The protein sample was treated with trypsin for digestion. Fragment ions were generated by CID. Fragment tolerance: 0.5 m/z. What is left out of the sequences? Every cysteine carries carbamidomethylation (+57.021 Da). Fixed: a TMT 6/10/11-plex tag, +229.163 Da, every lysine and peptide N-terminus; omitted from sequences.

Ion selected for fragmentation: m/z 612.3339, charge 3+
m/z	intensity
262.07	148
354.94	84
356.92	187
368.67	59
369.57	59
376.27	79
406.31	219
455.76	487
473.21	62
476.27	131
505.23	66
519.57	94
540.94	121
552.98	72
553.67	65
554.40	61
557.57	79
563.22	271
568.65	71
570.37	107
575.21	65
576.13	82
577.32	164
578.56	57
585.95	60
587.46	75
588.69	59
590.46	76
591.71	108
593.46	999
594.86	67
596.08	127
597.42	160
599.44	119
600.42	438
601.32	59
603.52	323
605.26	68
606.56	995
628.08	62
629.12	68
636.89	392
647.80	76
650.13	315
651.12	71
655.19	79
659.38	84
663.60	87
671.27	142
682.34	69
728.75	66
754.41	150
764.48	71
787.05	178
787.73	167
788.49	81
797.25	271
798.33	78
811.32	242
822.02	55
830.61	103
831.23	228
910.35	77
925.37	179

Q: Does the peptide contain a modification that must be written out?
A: No, none to report.

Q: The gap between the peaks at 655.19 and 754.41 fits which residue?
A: The spacing of 99.22 matches valine (V), whose residue mass is 99.07.

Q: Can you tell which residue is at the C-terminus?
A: Arginine (R)

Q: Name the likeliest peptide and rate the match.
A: QPVTVGVQFSSDVSR 0.99

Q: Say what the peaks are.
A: 262.07: y2, 455.76: b7(2+), 476.27: y4, 554.40: b3, 563.22: y5, 593.46: b9(2+), 606.56: p-18(3+), 636.89: b10(2+), 650.13: y6, 651.12: y6 M+1, 655.19: b4, 671.27: b11-18(2+), 754.41: b5, 787.73: b13(2+), 797.25: y7, 798.33: y7 M+1, 811.32: b6, 831.23: b14(2+), 910.35: b7, 925.37: y8

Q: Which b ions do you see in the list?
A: b3, b4, b5, b6, b7, b9, b10, b13 and b14.

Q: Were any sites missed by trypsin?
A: None present.